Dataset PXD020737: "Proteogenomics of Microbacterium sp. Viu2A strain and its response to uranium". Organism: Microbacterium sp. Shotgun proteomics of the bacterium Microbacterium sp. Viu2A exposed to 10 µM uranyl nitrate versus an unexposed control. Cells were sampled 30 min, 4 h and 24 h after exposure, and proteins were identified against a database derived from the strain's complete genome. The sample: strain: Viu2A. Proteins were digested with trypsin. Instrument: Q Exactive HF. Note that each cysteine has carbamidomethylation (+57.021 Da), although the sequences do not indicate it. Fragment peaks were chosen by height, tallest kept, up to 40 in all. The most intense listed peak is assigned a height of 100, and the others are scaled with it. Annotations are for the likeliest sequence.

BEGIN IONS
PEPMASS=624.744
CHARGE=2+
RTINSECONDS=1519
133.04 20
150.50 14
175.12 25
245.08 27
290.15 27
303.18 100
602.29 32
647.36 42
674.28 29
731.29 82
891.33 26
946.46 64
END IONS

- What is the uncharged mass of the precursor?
  1247.473 Da, obtained as 2 × (m/z − 1.00728).

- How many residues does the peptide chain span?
  Residues: 11.

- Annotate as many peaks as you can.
  731.29 [y7]; 674.28 [y6]; 245.08 [b2]; 290.15 [y2]; 891.33 [y8]; 175.12 [y1]; 133.04 [C(cam) immonium]

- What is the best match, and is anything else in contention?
    EDLCGPGDDDR (confident)

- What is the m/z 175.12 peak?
  m/z 175.12 represents y1, namely the last residue (R), charge 1+.

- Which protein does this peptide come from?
  DUF2142 domain-containing protein (NMQ05_11450, A0ACD4B2U7, Microbacterium maritypicum), residues 52 to 62; it is shared, with other genes numbering 1.

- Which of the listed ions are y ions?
  y1, y2, y6, y7 and y8.

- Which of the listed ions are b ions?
  b2.